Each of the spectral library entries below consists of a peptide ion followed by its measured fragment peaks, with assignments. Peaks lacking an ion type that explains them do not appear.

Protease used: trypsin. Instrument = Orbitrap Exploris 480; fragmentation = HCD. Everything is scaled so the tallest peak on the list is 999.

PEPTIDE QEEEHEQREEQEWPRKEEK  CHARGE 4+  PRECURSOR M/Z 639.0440
101.0707 18 <a1>
129.1019 69 <y1-H2O>
130.0862 18 <y1-NH3>
147.1125 32 <y1>
230.1128 20 <a2>
258.1444 21 <y2-H2O>
276.1544 33 <y2>
486.7651 36 <y7^2+>
591.2936 37 <y13^3+>
634.3109 28 <y14^3+>
634.5429 358 <precursor-H2O^4+>
634.7896 999 <precursor-NH3^4+>
635.0391 918 <precursor-NH3^4+ isotope>
679.9941 52 <y15^3+>
723.0100 23 <y16^3+>
723.3436 34 <y16^3+ isotope>
760.0187 24 <b17^3+>
766.0308 65 <y17^3+>
782.3133 22 <b12-H2O^2+>
782.8145 37 <b12-NH3^2+>
803.0319 48 <b18^3+>
809.0404 29 <y18^3+>
Posterior probability: 0.99

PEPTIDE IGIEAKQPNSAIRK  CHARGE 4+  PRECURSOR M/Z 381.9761
101.0708 77 <immonium Q>
102.0549 113 <immonium E>
129.1021 411 <y1-H2O>
143.1177 999 <a2>
147.1128 54 <y1>
171.1125 269 <b2>
200.1387 65 <y3-NH3^2+>
328.1970 65 <internal AKQ>
393.2354 79 <y7^2+>
416.2968 86 <y3>
448.2590 52 <y8-H2O^2+>
448.7516 88 <y8-NH3^2+>
457.2415 100 <internal EAKQ>
471.2724 54 <y13^3+>
487.3364 65 <y4>
521.3097 113 <y9^2+>
548.3130 48 <y10-NH3^2+>
556.8294 199 <y10^2+>
574.3648 120 <y5>
612.3466 249 <y11-H2O^2+>
621.3509 456 <y11^2+>
688.4090 57 <y6>
785.4606 406 <y7>
913.5152 96 <y8>
Posterior probability: 0.99